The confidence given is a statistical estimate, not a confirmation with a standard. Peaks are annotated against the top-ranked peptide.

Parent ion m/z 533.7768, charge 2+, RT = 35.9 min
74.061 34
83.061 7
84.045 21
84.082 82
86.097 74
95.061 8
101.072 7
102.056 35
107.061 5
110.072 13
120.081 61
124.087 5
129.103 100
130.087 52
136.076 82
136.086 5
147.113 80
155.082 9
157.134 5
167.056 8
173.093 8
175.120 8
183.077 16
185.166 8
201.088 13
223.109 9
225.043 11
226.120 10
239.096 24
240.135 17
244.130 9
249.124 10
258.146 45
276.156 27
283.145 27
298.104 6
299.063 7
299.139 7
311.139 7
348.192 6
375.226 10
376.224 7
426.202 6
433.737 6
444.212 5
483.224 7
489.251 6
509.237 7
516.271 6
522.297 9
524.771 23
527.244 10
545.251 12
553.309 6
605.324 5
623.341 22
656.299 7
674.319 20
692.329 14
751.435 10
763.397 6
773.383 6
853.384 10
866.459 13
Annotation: [(147.113, "y1"), (276.156, "y2"), (375.226, "y3"), (522.297, "y4"), (623.341, "y5"), (751.435, "y6"), (376.224, "y6^2"), (866.459, "y7"), (433.737, "y7^2"), (201.088, "b2"), (444.212, "b4"), (545.251, "b5"), (692.329, "b6"), (129.103, "y1-H2O"), (130.087, "y1-NH3"), (258.146, "y2-H2O"), (605.324, "y5-H2O"), (183.077, "b2-H2O"), (298.104, "b3-H2O"), (426.202, "b4-H2O"), (527.244, "b5-H2O"), (674.319, "b6-H2O"), (773.383, "b7-H2O"), (173.093, "a2"), (524.771, "precursor-H2O^2"), (244.130, "internal DK"), (249.124, "internal TF"), (348.192, "internal TFV"), (74.061, "imm. T"), (84.045, "imm. E-H2O"), (84.082, "imm. K-NH3"), (102.056, "imm. E"), (120.081, "imm. F")]
Likeliest peptide: (+27.99)-ATDKTFVEK
Match confidence: strong, 90%
Modified residues: formylation on the N-terminus; Formula: C47H75N11O17; Calculated monoisotopic mass: 1065.5342 Da; Mass error: +4.5 ppm; Share of listed intensity explained: 65%; Backbone bonds with an ion: 7 of 8; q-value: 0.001; Precursor neutral mass: 1065.539 Da; Order taken from the database: A1-T2

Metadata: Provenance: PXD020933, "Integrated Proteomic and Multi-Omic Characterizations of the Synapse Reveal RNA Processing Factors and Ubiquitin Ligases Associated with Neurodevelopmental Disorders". Organisms in this study: Homo sapiens and Mus musculus. Recorded for this sample: material: cortex; genotype: wild type; treatment: immunoprecipitation with anti-CUL3; time: adult; extract: immunoprecipitate. The peptides come from proteins digested with trypsin. The instrument was Q Exactive, and the fragmentation method was HCD.